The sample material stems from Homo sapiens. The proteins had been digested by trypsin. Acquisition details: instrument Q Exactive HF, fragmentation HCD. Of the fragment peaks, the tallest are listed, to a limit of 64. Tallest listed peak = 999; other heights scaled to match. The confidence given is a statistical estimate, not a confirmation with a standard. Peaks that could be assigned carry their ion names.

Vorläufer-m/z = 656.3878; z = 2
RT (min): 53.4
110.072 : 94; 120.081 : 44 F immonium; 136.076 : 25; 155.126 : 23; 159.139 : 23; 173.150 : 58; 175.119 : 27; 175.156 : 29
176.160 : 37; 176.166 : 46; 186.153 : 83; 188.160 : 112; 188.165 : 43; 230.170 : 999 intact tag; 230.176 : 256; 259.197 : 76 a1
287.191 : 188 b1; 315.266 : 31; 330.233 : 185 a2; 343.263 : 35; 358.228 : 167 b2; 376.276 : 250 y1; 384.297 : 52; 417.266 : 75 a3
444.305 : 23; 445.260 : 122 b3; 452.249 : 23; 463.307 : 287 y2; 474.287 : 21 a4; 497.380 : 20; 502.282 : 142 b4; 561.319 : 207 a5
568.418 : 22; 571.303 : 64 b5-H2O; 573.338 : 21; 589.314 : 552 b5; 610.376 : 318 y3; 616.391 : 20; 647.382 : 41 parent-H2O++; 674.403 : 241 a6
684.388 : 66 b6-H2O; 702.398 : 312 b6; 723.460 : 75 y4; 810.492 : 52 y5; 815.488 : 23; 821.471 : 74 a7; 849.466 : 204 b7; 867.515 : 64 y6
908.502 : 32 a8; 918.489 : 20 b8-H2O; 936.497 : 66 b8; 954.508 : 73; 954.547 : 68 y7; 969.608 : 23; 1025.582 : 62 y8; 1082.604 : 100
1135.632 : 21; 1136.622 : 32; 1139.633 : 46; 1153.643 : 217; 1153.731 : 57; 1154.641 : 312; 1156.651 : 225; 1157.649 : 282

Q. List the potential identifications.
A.
- [+229.1629]-GASGSIFSK[+229.1629] (confidence 99%)

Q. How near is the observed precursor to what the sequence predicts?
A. Taking 656.3873 as the calculated m/z, the error equals +0.8 ppm.